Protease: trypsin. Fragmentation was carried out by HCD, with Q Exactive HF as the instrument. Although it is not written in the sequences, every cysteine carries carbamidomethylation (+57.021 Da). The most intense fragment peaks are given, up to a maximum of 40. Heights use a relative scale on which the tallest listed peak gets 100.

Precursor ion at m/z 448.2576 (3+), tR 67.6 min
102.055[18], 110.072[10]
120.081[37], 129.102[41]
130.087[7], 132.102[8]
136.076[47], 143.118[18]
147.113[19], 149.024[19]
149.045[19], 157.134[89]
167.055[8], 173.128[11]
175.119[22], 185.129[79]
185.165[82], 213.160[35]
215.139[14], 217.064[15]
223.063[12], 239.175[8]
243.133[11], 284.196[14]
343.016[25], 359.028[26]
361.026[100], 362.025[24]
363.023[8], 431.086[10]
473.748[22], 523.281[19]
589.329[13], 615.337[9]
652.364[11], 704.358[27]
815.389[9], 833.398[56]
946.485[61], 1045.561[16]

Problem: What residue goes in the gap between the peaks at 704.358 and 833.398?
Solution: It works out to 129.040, which fits glutamate (E) (residue mass 129.043).

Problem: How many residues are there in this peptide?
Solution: 12 amino acid residues.

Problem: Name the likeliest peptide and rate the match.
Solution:
1. IALVIEDEQGKK [high, 99%]

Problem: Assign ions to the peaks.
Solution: {"102.055": "Imm-E", "129.102": "y1-H2O", "130.087": "y1-NH3", "147.113": "y1", "157.134": "a2", "185.129": "b2", "284.196": "int ALV", "473.748": "y8++", "523.281": "y9++", "589.329": "y5", "615.337": "y11++", "704.358": "y6", "815.389": "y7-H2O", "833.398": "y7", "946.485": "y8", "1045.561": "y9"}

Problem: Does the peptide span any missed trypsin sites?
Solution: 1 found, after K11.

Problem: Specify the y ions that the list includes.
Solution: y1, y5, y6, y7, y8, y9 and y11.